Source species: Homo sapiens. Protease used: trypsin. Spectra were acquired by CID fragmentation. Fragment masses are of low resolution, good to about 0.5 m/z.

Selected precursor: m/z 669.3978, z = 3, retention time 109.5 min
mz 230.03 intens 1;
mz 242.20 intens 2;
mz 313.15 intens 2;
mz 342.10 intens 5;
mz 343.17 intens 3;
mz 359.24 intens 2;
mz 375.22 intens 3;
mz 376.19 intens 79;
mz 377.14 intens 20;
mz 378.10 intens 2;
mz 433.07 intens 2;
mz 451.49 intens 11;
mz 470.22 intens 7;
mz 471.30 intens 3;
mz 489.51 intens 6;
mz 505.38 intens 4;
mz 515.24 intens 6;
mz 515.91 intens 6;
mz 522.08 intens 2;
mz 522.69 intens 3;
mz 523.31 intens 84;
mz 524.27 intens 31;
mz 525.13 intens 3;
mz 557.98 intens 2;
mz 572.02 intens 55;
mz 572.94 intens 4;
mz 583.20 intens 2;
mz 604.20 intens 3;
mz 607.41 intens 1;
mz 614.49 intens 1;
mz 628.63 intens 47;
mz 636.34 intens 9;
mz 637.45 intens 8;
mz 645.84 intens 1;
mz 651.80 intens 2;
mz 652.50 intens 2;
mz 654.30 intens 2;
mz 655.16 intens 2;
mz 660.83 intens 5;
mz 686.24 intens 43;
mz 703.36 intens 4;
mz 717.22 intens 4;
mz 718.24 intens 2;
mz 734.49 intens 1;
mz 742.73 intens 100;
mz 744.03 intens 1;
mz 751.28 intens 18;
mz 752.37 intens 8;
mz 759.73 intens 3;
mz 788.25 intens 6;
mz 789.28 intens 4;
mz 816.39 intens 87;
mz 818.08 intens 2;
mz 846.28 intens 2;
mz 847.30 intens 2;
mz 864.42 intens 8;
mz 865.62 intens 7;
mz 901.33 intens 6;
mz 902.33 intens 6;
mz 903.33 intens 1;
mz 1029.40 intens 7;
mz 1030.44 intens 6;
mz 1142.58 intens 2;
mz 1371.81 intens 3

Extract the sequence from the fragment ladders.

Precursor m/z = 669.3978, charge = 3+, neutral mass = 2005.172 Da.

y series (read from the C-terminus; start 19.018, water plus a proton):
y1 376.19: +357.17 = K(+229.16)
y2 523.31: +147.12 = F
y3 636.34: +113.03 = L/I
y4 751.28: +114.94 = D
y5 864.42: +113.14 = L/I
From the final y ion to the full peptide (MH+): 1141.76 = a gap, not read here

From a start of one proton (1.007), the b ions read from the N-terminal end:
b? 604.20: +603.19 = a gap, not read here
b? 717.22: +113.02 = L/I
b? 788.25: +71.03 = A
b? 901.33: +113.08 = L/I
b? 1029.40: +128.07 = Q
b? 1142.58: +113.18 = L/I

Sequence with mass gaps: (603.19 Da)LALQLLDLFK[TMT6plex]. L stands for leucine or isoleucine, which have the same mass.

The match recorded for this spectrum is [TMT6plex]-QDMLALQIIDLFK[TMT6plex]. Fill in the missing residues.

The gap of 603.19 is [TMT6plex]-QDM, calculated 603.289.
Total: 2005.169 Da calculated, 2005.172 Da from the precursor.

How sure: 0.99
Peaks accounted for:
376.19  y1
523.31  y2
636.34  y3
751.28  y4
864.42  y5
604.20  b3
717.22  b4
788.25  b5
901.33  b6
451.49  b6^2
1029.40  b7
515.24  b7^2
1142.58  b8
572.02  b8^2
628.63  b9^2
686.24  b10^2
742.73  b11^2
847.30  y5-NH3
377.14  y1 13C
524.27  y2 13C
718.24  b4 13C
752.37  y4 13C
789.28  b5 13C